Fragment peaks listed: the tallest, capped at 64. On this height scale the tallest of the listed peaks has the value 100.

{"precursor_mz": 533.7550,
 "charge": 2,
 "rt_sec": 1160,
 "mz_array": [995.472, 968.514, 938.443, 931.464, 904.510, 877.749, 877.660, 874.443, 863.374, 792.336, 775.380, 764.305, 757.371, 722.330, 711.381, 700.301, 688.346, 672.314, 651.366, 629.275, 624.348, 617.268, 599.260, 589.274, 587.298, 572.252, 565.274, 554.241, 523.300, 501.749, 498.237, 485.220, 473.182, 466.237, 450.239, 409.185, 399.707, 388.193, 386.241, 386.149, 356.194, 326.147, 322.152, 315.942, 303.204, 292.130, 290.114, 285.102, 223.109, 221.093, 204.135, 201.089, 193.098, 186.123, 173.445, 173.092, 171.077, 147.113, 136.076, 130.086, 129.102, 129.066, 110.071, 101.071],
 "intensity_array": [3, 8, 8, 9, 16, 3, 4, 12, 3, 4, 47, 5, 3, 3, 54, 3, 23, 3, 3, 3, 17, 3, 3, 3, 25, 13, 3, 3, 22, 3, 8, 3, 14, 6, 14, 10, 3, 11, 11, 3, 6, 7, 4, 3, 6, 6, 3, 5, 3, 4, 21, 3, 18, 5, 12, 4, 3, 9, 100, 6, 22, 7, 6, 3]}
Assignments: 147.113 -> y1 +K | 204.135 -> y2 +G | 303.204 -> y3 +V | 450.239 -> y4 +M[+15.9949] | 587.298 -> y5 +H | 688.346 -> y6 +T | 775.380 -> y7 +S | 388.193 -> y7++ | 938.443 -> y8 +Y | 995.472 -> y9 +G | 498.237 -> y9++ | 129.066 -> b2 +AG | 292.130 -> b3 +Y | 617.268 -> b6 +STH | 764.305 -> b7 +M[+15.9949] | 863.374 -> b8 +V | 129.102 -> y1-H2O | 130.086 -> y1-NH3 | 186.123 -> y2-H2O | 386.241 -> y4-CH4SO | 523.300 -> y5-CH4SO | 624.348 -> y6-CH4SO | 711.381 -> y7-CH4SO | 757.371 -> y7-H2O | 356.194 -> y7-CH4SO++ | 874.443 -> y8-CH4SO | 931.464 -> y9-CH4SO | 466.237 -> y9-CH4SO++ | 599.260 -> b6-H2O | 101.071 -> a2 | 589.274 -> a6 | 193.098 -> internal GY-CO | 221.093 -> internal GY | 285.102 -> internal HM[+15.9949] | 326.147 -> internal STH | 386.149 -> internal THM[+15.9949] | 473.182 -> internal STHM[+15.9949] | 485.220 -> internal THM[+15.9949]V | 110.071 -> H immonium | 136.076 -> Y immonium
Candidate: AGYSTHM[+15.9949]VGK
Match confidence: confident
Formula: C45H71N13O15S
Monoisotopic mass: 1065.4913 Da
Error: +3.9 ppm
Matched intensity: 82%
Bond coverage: 9 of 9
Organism: Homo sapiens
Stretches of unproven order: none

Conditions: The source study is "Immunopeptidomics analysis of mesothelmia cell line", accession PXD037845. The origin of the sample is Homo sapiens. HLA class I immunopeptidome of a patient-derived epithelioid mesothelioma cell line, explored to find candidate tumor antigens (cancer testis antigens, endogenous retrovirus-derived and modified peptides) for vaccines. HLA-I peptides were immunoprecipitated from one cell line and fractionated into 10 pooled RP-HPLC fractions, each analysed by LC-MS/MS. The experiment did not involve protease digestion of the sample. Data were collected on Orbitrap Fusion.